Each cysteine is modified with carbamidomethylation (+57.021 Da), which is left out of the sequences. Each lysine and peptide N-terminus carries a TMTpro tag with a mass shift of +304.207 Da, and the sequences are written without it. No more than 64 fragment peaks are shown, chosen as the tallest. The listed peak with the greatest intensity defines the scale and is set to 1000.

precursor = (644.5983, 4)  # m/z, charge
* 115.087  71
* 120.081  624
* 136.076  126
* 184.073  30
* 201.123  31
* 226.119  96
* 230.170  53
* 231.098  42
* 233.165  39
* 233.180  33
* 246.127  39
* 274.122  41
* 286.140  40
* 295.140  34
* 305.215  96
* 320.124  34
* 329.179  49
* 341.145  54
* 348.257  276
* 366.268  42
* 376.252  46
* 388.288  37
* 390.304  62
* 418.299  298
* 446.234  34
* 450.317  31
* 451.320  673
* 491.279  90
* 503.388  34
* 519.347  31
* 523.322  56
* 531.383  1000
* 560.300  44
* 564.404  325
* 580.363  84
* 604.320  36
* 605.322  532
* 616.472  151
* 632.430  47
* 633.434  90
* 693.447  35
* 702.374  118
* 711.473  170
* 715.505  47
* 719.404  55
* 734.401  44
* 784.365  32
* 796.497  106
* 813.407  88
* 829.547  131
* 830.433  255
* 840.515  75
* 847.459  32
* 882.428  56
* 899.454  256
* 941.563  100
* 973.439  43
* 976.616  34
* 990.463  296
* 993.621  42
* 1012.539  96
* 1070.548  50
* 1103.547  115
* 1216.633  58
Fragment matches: immonium F = 120.081; int(VT) = 201.123; int(PQ) = 226.119; int(TE) = 231.098; int(CL-28) = 246.127; int(CL) = 274.122; int(LGD) = 286.140; intact tag = 305.215; int(GDF) = 320.124; a(1) = 348.257; b(1) = 376.252; y(1) = 451.320; b(2) = 491.279; y(2) = 564.404; b(3) = 605.322; b(4) = 702.374; y(3) = 711.473; b(5)-17 = 813.407; b(5) = 830.433; y(4) = 840.515; y(5) = 941.563; b(6)-17 = 973.439; b(6) = 990.463; b(7) = 1103.547; b(8) = 1216.633
Peptide call: ADNPQCLLGDFVTEFLK
Match confidence: high
Lower-ranked matches: none close
Mods: only the fixed ones
Chemical formula: C104[13C]14H185N23[15N]4O34S
Theoretical neutral mass: 2574.3649 Da
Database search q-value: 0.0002
Observed mass: 2574.364 Da

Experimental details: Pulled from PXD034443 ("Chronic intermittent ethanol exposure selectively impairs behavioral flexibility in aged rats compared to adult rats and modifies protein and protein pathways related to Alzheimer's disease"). Sample source (organism): Rattus norvegicus. Hippocampus homogenized in 8 M urea/HEPES by sonication, reduced with TCEP, alkylated with iodoacetamide, trypsin digested; TMTpro labelled, fractionated, phosphopeptides enriched for phospho runs; analysed on Q Exactive HF. Experimental condition: material: hippocampus; time: aged (70 weeks old at start); tmt mix: ethanol gavage and water gavage rats; fraction: 7. The digest was prepared with trypsin. These spectra were measured on Q Exactive HF.